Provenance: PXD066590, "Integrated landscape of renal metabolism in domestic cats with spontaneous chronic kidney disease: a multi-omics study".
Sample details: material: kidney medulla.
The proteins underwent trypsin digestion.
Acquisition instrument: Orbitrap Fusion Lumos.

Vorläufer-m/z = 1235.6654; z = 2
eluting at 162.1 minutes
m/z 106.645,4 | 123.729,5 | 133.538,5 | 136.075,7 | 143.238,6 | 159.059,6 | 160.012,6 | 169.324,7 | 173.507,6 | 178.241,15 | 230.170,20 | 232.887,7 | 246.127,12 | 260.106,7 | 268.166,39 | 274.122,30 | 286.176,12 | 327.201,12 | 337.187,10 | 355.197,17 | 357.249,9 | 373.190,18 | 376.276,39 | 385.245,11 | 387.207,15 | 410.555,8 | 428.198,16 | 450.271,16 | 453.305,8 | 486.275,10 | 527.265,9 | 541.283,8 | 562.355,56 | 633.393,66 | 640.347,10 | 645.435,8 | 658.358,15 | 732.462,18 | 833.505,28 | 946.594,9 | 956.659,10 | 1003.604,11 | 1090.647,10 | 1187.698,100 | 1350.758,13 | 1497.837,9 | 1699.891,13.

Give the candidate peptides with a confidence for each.
ATLVC[+57.0215]LISDFYPSGLTVAWK[+229.1629]
Confidence: high, 99%

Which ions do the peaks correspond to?
376.28 y1 | 562.36 y2 | 633.39 y3 | 732.46 y4 | 833.51 y5 | 946.59 y6 | 1090.65 y8 | 1187.70 y9 | 1350.76 y10 | 1497.84 y11 | 1699.89 y13 | 286.18 b3 | 385.25 b4 | 658.36 b6 | 268.17 b3-H2O | 527.27 b5-H2O | 640.35 b6-H2O | 357.25 a4 | 246.13 internal-C[+57.0215]L-CO | 260.11 internal-VC[+57.0215] | 274.12 internal-C[+57.0215]L | 355.20 internal-PSGL | 373.19 internal-LVC[+57.0215] | 387.21 internal-C[+57.0215]LI | 486.28 internal-LVC[+57.0215]L | 136.08 imm(Y) | 230.17 tag ion

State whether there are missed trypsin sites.
Missed cleavages: none.

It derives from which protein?
Ig lambda variable (A0A291NHA2), residues 159 to 178 (other genes whose proteins hold it: 46).

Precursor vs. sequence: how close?
From the calculated m/z, 1235.6663, an error of -0.7 ppm follows.